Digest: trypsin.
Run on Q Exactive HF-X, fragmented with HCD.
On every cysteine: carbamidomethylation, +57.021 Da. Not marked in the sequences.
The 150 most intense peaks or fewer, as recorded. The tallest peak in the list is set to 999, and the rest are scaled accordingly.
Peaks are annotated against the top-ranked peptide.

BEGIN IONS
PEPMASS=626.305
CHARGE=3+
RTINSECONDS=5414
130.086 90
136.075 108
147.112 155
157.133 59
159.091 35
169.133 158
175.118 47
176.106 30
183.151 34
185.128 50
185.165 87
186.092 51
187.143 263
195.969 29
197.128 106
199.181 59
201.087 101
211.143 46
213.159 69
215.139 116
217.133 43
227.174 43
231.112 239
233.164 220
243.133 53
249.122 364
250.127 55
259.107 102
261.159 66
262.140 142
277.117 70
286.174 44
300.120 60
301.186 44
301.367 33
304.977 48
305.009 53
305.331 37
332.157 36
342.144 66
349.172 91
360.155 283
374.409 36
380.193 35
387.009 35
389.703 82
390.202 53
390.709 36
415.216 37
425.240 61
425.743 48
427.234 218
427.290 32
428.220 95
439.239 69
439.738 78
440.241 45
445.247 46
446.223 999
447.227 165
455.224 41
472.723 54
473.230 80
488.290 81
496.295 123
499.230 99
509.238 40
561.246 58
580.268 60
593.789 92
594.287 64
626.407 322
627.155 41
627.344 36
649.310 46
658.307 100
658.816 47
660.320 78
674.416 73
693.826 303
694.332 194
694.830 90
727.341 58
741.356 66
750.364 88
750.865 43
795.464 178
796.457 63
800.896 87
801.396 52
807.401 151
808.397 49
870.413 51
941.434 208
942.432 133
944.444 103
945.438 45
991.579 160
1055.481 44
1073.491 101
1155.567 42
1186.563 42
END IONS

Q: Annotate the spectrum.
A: 147.112 y1 | 262.140 y2 | 349.172 y3 | 446.223 y4 | 561.246 y5 | 660.320 y6 | 807.401 y7 | 944.444 y8 | 472.723 y8 2+ | 1073.491 y9 | 1186.563 y10 | 593.789 y10 2+ | 658.307 y11 2+ | 693.826 y12 2+ | 750.364 y13 2+ | 800.896 y14 2+ | 277.117 b2 | 130.086 y1-NH3 | 428.220 y4-H2O | 1055.481 y9-H2O | 649.310 y11-H2O 2+ | 741.356 y13-H2O 2+ | 259.107 b2-H2O | 360.155 b3-H2O | 473.230 b4-H2O | 249.122 a2 | 157.133 int(LA-CO) | 185.128 int(LA) | 187.143 int(TL-CO) | 197.128 int(TL-H2O) | 201.087 int(AE) | 215.139 int(TL) | 243.133 int(EI) | 286.174 int(TLA) | 300.120 int(DPS) | 380.193 int(IEH) | 415.216 int(TLAE) | 499.230 int(HFVD) | 509.238 int(EIEH) | 250.127 a2 iso1 | 447.227 y4 iso1 | 594.287 y10 2+ iso1 | 694.332 y12 2+ iso1 | 694.830 y12 2+ iso2 | 750.865 y13 2+ iso1 | 801.396 y14 2+ iso1

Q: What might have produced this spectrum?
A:
1. EFTLAEIEHFVDPSDK (confident, 99%)

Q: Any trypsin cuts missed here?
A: None.

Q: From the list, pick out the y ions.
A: y1, y2, y3, y4, y5, y6, y7, y8, y9, y10, y11, y12, y13 and y14.